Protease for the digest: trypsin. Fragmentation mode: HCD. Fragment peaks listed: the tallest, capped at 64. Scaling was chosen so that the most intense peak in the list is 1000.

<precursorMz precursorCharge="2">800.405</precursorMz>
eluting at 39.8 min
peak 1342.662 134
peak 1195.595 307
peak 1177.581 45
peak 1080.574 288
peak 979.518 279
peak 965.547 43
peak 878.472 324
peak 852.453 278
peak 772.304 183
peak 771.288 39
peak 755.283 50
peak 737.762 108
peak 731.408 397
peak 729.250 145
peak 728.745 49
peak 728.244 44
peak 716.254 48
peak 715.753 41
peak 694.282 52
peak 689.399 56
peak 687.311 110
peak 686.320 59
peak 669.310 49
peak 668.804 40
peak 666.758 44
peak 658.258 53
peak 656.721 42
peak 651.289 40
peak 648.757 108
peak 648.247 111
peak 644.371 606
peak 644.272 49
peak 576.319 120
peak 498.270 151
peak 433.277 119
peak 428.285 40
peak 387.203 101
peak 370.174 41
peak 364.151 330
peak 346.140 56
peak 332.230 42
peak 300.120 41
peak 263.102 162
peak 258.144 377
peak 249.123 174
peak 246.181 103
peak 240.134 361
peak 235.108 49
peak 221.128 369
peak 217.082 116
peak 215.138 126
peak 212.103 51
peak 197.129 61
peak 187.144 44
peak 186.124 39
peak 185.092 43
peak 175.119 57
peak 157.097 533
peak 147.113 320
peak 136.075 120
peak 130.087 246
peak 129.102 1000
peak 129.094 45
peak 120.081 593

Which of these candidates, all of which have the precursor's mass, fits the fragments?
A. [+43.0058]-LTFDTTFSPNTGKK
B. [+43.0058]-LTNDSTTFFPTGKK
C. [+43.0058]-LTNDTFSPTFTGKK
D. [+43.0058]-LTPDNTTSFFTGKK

Answer: A

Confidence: confident
Assignments:
y1 +K 147.113
y3 +GK 332.230
y4 +T 433.277
y6 +PN 644.371
y7 +S 731.408
y8 +F 878.472
y9 +T 979.518
y10 +T 1080.574
y11 +D 1195.595
y12 +F 1342.662
b1 +[+43.0058]-L 157.097
b2 +T 258.144
y1-NH3 130.087
y11-H2O 1177.581
b2-H2O 240.134
b3-H2O 387.203
a1 129.102
int(SP) 185.092
int(GK) 186.124
int(PN) 212.103
int(DT) 217.082
int(TF-CO) 221.128
int(FS) 235.108
int(TF) 249.123
int(FD) 263.102
int(TFD-H2O) 346.140
int(TFD) 364.151
int(PNTG) 370.174
int(PNTGK) 498.270
imm F 120.081